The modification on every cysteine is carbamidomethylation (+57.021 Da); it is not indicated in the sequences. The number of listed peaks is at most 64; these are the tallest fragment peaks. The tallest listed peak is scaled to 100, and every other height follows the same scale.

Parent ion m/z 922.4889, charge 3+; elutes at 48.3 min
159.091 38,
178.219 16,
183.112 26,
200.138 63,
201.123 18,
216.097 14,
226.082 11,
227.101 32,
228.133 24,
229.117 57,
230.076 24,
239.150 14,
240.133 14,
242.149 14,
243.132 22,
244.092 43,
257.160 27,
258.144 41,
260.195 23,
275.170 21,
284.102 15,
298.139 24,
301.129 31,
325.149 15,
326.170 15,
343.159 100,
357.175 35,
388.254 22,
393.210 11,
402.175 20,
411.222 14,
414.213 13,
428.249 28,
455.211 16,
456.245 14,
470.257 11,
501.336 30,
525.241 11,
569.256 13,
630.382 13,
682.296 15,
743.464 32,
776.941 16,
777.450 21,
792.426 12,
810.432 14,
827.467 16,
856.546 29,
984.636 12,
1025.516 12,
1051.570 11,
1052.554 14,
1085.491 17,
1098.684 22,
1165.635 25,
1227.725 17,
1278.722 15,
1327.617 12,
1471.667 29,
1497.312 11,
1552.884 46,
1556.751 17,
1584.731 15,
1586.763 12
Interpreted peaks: [(275.170, "y2+ +QK"), (388.254, "y3+ +L"), (501.336, "y4+ +L"), (630.382, "y5+ +E"), (743.464, "y6+ +L"), (856.546, "y7+ +I"), (984.636, "y8+ +K"), (1098.684, "y9+ +N"), (1227.725, "y10+ +E"), (1552.884, "y13+ +PEV"), (776.941, "y13++"), (827.467, "y14++ +T"), (229.117, "b2+ +LD"), (343.159, "b3+ +N"), (456.245, "b4+ +I"), (257.160, "y2-H2O+"), (258.144, "y2-NH3+"), (325.149, "b3-H2O+"), (682.296, "b6-NH3+"), (201.123, "a2+"), (428.249, "a4+"), (326.170, "int. PEV"), (357.175, "int. NIE"), (402.175, "int. WNT"), (414.213, "int. NIW"), (455.211, "int. PEVE"), (470.257, "int. IENI"), (569.256, "int. PEVEN"), (159.091, "Imm-W")]
Hits:
- LDNIENIWNTPEVENKILELLQK, 0.99
Modified residues: none | Elemental formula: C124H201N31O40 | Calculated monoisotopic mass: 2764.4647 Da | Explained intensity: 52% | Bond coverage: 14 of 22 | Organism: Flavobacterium johnsoniae | Neutral mass: 2764.445 Da

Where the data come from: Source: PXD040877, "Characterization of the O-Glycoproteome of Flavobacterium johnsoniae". Organism of origin: Flavobacterium johnsoniae UW101. The digest was prepared with trypsin. Instrument of acquisition: Orbitrap Fusion Lumos.